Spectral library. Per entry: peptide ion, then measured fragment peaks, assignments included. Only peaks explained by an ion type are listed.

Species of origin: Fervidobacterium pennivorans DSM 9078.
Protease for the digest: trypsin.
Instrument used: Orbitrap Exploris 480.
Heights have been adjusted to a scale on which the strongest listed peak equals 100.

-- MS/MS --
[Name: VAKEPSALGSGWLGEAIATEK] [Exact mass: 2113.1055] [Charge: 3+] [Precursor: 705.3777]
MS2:
x:129.1020 I:84 label:y1-H2O
x:130.0860 I:11 label:y1-NH3
x:143.1175 I:11 label:a2
x:147.1125 I:28 label:y1
x:159.0914 I:59 label:imm. W
x:171.1125 I:11 label:b2
x:258.1450 I:11 label:y2-H2O
x:282.1447 I:10 label:internal LGE-H2O
x:300.1543 I:11 label:internal LGE
x:377.2036 I:16 label:y3
x:428.2514 I:9 label:b4
x:448.2395 I:22 label:y4
x:561.3281 I:9 label:y5
x:632.3618 I:17 label:y6
x:683.3746 I:11 label:b7
x:743.3915 I:8 label:y7-H2O
x:761.4016 I:11 label:y7
x:818.4236 I:100 label:y8
x:931.5098 I:42 label:y9
x:997.5252 I:18 label:b11
x:1183.6106 I:18 label:b12
Probability: 0.99

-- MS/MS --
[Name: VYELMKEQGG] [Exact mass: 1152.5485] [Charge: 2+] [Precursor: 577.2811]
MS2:
x:133.0610 I:7 label:y2
x:136.0756 I:100 label:imm. Y
x:235.1440 I:79 label:a2
x:263.1392 I:29 label:b2
x:406.1977 I:6 label:internal YEL
x:502.2710 I:6 label:internal ELMK
x:518.2551 I:17 label:y5
x:649.2988 I:17 label:y6
x:762.3815 I:16 label:y7
x:874.4025 I:6 label:y8-NH3
x:891.4254 I:16 label:y8
x:1054.4932 I:6 label:y9
Probability: 0.99

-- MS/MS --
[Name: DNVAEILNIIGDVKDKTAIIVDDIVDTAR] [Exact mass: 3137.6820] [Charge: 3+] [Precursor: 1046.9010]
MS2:
x:175.1183 I:8 label:y1
x:201.0864 I:5 label:internal AE
x:202.0816 I:7 label:a2
x:212.0658 I:6 label:b2-H2O
x:228.1336 I:7 label:internal LN
x:230.0765 I:100 label:b2
x:300.1538 I:5 label:internal VAE
x:301.1504 I:10 label:a3
x:314.1711 I:6 label:internal AEI
x:329.1446 I:55 label:b3
x:341.2173 I:8 label:internal ILN
x:347.2026 I:22 label:y3
x:383.1540 I:6 label:b4-NH3
x:400.1808 I:27 label:b4
x:462.2300 I:5 label:y4
x:501.2288 I:6 label:a5
x:512.1969 I:13 label:b5-NH3
x:529.2232 I:41 label:b5
x:561.2961 I:7 label:y5
x:625.2817 I:11 label:b6-NH3
x:642.3064 I:22 label:b6
x:674.3819 I:16 label:y6
x:738.3646 I:5 label:b7-NH3
x:755.3905 I:10 label:b7
x:756.4266 I:6 label:y14-H2O++
x:789.4080 I:21 label:y7
x:904.4335 I:31 label:y8
x:936.5247 I:12 label:y17++
x:965.4951 I:5 label:b9-NH3
x:982.5190 I:16 label:b9
x:1003.5029 I:50 label:y9
x:1022.5494 I:18 label:y19++
x:1079.0963 I:22 label:y20++
x:1116.5863 I:51 label:y10
x:1135.6362 I:11 label:y21++
x:1184.1512 I:6 label:y22-NH3++
x:1192.6554 I:34 label:y22++
x:1229.6709 I:23 label:y11
x:1249.1968 I:42 label:y23++
x:1300.7081 I:17 label:y12
x:1305.7407 I:24 label:y24++
x:1361.7520 I:7 label:y25-NH3++
x:1370.2634 I:19 label:y25++
x:1397.2720 I:5 label:y26-NH3++
x:1401.7574 I:21 label:y13
x:1405.7831 I:27 label:y26++
x:1529.8494 I:10 label:y14
x:1644.8784 I:10 label:y15
x:1772.9756 I:6 label:y16
Probability: 0.99

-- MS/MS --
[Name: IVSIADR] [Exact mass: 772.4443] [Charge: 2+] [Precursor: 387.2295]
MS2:
x:129.1129 I:1 label:imm. R
x:158.0919 I:6 label:y1-NH3
x:173.1286 I:12 label:internal SI-CO
x:175.1191 I:43 label:y1
x:185.1650 I:67 label:a2
x:187.1078 I:2 label:internal VS
x:201.1236 I:6 label:internal SI
x:213.1602 I:14 label:b2
x:272.1623 I:2 label:internal SIA
x:273.1192 I:5 label:y2-NH3
x:282.1826 I:2 label:b3-H2O
x:290.1479 I:2 label:y2
x:300.1922 I:2 label:b3
x:344.1564 I:8 label:y3-NH3
x:361.1839 I:9 label:y3
x:474.2669 I:7 label:y4
x:543.2853 I:2 label:y5-H2O
x:544.2764 I:3 label:y5-NH3
x:561.2994 I:100 label:y5
x:642.3538 I:3 label:y6-H2O
x:660.3679 I:23 label:y6
Probability: 0.99

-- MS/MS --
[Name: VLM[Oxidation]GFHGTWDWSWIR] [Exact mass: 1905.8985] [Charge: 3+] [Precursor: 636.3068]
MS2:
x:120.0807 I:11 label:imm. F
x:159.0914 I:65 label:imm. W
x:175.1186 I:32 label:y1
x:185.1646 I:100 label:a2
x:195.0872 I:10 label:internal HG
x:205.0635 I:8 label:internal M[Oxidation]G
x:213.1595 I:29 label:b2
x:261.1260 I:5 label:internal LM[Oxidation]
x:271.1760 I:7 label:y2-NH3
x:274.1176 I:7 label:internal WS
x:288.2017 I:11 label:y2
x:342.1559 I:9 label:internal GFH
x:352.1329 I:9 label:internal M[Oxidation]GF
x:474.2816 I:19 label:y3
x:489.1922 I:6 label:internal M[Oxidation]GFH
x:561.3138 I:48 label:y4
x:663.3120 I:9 label:y10-H2O++
x:663.8101 I:9 label:y10-NH3++
x:672.3171 I:27 label:y10++
x:747.3915 I:65 label:y5
x:765.8483 I:4 label:y12-NH3++
x:774.3657 I:10 label:y12++
x:815.8801 I:26 label:y13-CH4SO++
x:838.8727 I:7 label:y13-H2O++
x:847.8809 I:29 label:y13++
x:862.4197 I:34 label:y6
x:872.4222 I:15 label:y14-CH4SO++
x:904.4214 I:13 label:y14++
x:1048.5010 I:26 label:y7
x:1096.5146 I:6 label:b10-CH4SO
x:1131.5286 I:5 label:y8-H2O
x:1149.5448 I:20 label:y8
x:1160.5129 I:6 label:b10
x:1161.5217 I:6 label:b10 isotope
x:1188.5479 I:7 label:y9-H2O
x:1206.5662 I:69 label:y9
x:1343.6222 I:16 label:y10
Probability: 0.99

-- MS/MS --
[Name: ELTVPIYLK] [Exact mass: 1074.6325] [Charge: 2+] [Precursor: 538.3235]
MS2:
x:129.1022 I:20 label:y1-H2O
x:130.0867 I:6 label:y1-NH3
x:136.0756 I:100 label:imm. Y
x:147.1129 I:14 label:y1
x:215.1390 I:49 label:a2
x:225.1228 I:9 label:b2-H2O
x:243.1339 I:14 label:b2
x:260.1973 I:9 label:y2
x:298.1775 I:5 label:internal TVP
x:317.2025 I:8 label:y5++
x:326.1706 I:19 label:b3-H2O
x:374.2079 I:28 label:internal PIY
x:423.2605 I:20 label:y3
x:487.2924 I:8 label:internal PIYL
x:536.3411 I:4 label:y4
x:633.3986 I:61 label:y5
x:732.4646 I:6 label:y6
x:833.5126 I:13 label:y7
Probability: 0.99